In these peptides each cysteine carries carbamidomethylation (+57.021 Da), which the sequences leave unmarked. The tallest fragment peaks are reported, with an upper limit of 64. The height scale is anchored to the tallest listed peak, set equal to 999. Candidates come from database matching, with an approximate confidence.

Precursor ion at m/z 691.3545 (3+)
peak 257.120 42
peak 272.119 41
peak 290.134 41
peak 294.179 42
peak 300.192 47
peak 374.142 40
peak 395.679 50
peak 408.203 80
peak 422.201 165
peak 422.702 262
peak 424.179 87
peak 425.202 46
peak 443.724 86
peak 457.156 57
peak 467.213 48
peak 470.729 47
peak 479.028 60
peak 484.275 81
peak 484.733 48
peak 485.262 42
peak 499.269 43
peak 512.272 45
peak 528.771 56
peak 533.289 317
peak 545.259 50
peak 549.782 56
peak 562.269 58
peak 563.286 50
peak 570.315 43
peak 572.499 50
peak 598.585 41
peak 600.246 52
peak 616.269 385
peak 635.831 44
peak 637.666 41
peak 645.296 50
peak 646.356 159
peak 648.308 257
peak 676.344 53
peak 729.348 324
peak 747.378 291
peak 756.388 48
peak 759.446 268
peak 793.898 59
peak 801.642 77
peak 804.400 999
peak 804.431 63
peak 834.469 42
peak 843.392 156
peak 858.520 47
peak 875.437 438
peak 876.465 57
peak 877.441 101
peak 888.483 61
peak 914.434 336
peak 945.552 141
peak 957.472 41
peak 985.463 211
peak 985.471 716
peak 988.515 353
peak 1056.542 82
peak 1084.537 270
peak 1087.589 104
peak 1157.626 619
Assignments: 533.289 = y_4 | 648.308 = y_5 +D | 747.378 = y_6 +V | 804.400 = y_7 +G | 875.437 = y_8 +A | 988.515 = y_9 +L | 1087.589 = y_10 +V | 616.269 = b_6 | 729.348 = b_7 +I | 843.392 = b_8 +N | 422.201 = b_8(2+) | 914.434 = b_9 +A | 985.471 = b_10 +A | 1084.537 = b_11 +V | 957.472 = a_10 | 1056.542 = a_11
Top hit: DRGATDINAAVLAGVDMINR 99%
Mods: none | Calculated monoisotopic mass: 2071.0480 Da | Mass error: -3.1 ppm | Matched intensity: 57% | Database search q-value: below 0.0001

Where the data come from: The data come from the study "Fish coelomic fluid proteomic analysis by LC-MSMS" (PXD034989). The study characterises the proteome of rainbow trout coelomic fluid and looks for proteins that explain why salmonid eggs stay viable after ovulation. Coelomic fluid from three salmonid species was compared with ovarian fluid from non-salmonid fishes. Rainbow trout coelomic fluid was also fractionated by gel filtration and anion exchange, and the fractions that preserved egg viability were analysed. Whole fluids stacked on NuPAGE gel and in-gel trypsin digested; HPLC fractions digested in solution. nanoLC on Aurora C18 column with 120 min (fluids) or 40 min (fractions) gradient, timsTOF Pro PASEF DDA. enzyme=trypsin. For these measurements the instrument was timsTOF Pro.